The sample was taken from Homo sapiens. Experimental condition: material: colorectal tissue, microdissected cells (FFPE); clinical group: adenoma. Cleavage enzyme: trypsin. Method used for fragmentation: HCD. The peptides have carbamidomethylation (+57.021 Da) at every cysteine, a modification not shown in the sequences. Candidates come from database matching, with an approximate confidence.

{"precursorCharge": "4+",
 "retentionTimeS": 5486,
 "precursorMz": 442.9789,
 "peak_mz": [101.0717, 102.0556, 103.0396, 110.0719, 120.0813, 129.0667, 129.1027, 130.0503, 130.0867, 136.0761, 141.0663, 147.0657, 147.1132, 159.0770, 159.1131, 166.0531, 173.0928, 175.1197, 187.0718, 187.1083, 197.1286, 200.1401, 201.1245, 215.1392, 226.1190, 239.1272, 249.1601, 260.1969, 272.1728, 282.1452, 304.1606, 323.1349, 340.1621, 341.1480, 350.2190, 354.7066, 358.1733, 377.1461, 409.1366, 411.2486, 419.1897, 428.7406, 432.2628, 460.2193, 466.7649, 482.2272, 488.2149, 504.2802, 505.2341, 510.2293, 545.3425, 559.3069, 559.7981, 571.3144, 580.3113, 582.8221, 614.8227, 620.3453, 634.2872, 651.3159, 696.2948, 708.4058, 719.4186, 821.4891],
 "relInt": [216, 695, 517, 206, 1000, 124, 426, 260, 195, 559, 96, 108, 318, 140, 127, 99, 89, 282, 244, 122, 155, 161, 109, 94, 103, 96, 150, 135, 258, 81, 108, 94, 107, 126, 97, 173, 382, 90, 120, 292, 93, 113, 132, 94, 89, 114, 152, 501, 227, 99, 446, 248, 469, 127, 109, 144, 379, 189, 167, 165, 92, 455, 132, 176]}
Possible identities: {"KNDFEQGELYLREK": "99%"}
Chemical formula: C78H121N21O26
Monoisotopic mass: 1767.8792 Da
Explained intensity: 57%
Backbone bonds with an ion: 7 of 13
Neutral mass: 1767.886 Da
Stretches of unproven order: K1-D3, F4-E5, G7-E8, L11-E13
Fragment matches:
m/z 147.11: y1 +K
m/z 545.34: y4 +LRE
m/z 708.41: y5 +Y
m/z 354.71: y5++
m/z 821.49: y6 +L
m/z 411.25: y6++
m/z 504.28: y8++ +GE
m/z 358.17: b3 +KND
m/z 634.29: b5 +FE
m/z 129.10: y1-H2O
m/z 130.09: y1-NH3
m/z 466.76: y7-H2O++
m/z 559.31: y9-H2O++
m/z 559.80: y9-NH3++
m/z 226.12: b2-NH3
m/z 340.16: b3-H2O
m/z 341.15: b3-NH3
m/z 488.21: b4-NH3
m/z 159.08: int GE-CO
m/z 187.07: int GE
m/z 377.15: int NDF
m/z 101.07: immonium Q
m/z 102.06: immonium E
m/z 120.08: immonium F
m/z 136.08: immonium Y